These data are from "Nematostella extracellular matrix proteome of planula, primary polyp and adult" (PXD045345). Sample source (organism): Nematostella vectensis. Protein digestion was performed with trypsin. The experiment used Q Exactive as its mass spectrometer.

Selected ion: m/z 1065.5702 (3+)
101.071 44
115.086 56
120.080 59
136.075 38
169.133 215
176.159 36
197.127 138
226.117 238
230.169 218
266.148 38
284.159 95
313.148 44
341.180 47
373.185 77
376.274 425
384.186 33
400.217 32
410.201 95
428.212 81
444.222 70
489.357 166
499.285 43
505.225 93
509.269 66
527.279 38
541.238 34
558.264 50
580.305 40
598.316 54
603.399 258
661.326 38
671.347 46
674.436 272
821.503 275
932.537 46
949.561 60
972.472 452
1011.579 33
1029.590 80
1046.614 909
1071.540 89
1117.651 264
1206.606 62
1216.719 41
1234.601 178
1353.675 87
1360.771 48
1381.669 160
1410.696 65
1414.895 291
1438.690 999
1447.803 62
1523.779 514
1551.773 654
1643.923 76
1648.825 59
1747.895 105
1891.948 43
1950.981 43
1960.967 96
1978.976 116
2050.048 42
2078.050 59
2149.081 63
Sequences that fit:
#1 (+229.16)-C(+57.02)DRPVDVYFGIPVSGSVAPQFANIK(+229.16), very strong, 99%
Modifications: a TMT 6/10/11-plex tag on the N-terminus, carbamidomethylation on C1 and a TMT 6/10/11-plex tag on K25
Molecular formula: C140[13C]8H230N34[15N]2O40S
Source protein: Uncharacterized protein (NEMVEDRAFT_v1g207973, A7S7G4)
Residues: 978-1002
Specificity: one end was not made by the enzyme
Stretches of unproven order: C1-D2, P4-D6
Annotated peaks: 101.071 (Q immonium) | 120.080 (F immonium) | 136.075 (Y immonium) | 169.133 (int(PV-CO)) | 197.127 (int(PV)) | 226.117 (int(PQ)) | 230.169 (intact tag) | 266.148 (int(PVS-H2O)) | 284.159 (int(PVS)) | 341.180 (int(PVSG)) | 373.185 (int(PQF)) | 376.274 (y1) | 428.212 (int(PVSGS)) | 444.222 (int(APQF)) | 489.357 (y2) | 505.225 (b2) | 527.279 (int(PVSGSV)) | 558.264 (int(PQFAN)) | 603.399 (y3) | 661.326 (b3) | 671.347 (int(PQFANI)) | 674.436 (y4) | 821.503 (y5) | 932.537 (y6-NH3) | 949.561 (y6) | 972.472 (b6) | 1029.590 (y7-NH3) | 1046.614 (y7) | 1071.540 (b7) | 1117.651 (y8) | 1206.606 (a8) | 1216.719 (y9) | 1234.601 (b8) | 1353.675 (b23++) | 1360.771 (y11) | 1381.669 (b9) | 1410.696 (a10) | 1438.690 (b10) | 1447.803 (y12) | 1523.779 (a11) | 1551.773 (b11) | 1643.923 (y14) | 1648.825 (b12) | 1747.895 (b13) | 1891.948 (b15) | 1950.981 (a16) | 1960.967 (b16-H2O) | 1978.976 (b16) | 2050.048 (a17) | 2078.050 (b17) | 2149.081 (b18)